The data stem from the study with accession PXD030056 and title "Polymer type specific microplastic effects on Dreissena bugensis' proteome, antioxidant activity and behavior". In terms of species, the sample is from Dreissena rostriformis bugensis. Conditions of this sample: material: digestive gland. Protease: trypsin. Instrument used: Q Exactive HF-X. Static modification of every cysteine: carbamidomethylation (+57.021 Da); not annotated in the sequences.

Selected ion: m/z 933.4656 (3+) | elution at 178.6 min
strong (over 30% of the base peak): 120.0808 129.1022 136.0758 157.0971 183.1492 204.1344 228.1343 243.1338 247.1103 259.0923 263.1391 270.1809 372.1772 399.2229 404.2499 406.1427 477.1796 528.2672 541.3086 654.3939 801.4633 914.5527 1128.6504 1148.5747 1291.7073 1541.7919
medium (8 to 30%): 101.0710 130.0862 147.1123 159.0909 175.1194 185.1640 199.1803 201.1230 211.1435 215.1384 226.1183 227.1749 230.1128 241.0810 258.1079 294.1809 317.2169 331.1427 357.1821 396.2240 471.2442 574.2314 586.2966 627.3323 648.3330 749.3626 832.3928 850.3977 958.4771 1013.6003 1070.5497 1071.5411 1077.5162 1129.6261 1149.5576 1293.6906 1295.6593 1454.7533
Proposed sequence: unassigned
Observed mass: 2797.375 Da